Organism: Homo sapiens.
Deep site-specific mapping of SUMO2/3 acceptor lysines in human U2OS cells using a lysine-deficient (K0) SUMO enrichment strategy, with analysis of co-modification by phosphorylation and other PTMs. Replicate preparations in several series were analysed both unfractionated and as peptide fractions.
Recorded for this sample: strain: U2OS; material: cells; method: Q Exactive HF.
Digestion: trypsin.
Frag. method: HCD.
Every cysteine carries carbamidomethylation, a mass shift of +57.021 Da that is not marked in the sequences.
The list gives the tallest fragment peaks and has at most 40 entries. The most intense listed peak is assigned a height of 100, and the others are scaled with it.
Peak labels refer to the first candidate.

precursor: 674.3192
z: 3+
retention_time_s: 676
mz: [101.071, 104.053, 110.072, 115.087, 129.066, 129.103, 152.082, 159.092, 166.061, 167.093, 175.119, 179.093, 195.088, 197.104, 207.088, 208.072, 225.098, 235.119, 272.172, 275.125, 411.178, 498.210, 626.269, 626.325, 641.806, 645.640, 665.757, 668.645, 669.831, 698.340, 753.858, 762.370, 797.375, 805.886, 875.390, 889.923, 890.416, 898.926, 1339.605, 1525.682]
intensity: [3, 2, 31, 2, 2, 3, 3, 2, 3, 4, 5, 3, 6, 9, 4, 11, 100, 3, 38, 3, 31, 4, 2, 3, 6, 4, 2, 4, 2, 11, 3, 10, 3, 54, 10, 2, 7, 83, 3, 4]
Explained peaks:
175.119	y1
272.172	y2
626.325	y5
669.831	y12++
698.340	y13++
762.370	y14++
805.886	y15++
898.926	y16++
225.098	b2
411.178	b3
498.210	b4
626.269	b5
875.390	b16++
753.858	y14-NH3++
797.375	y15-NH3++
889.923	y16-H2O++
890.416	y16-NH3++
207.088	b2-H2O
197.104	a2
668.645	prec-NH3+++
101.071	immonium Q
110.072	immonium H
159.092	immonium W
Candidate: SHWSQGSSSHASRPQEPR [0.90]
Modifications: none | Calculated mass: 2019.9259 Da | Species: Homo sapiens | Observed mass: 2019.936 Da | Residues whose order the peaks leave open: S1-H2, S7-R13, P14-E16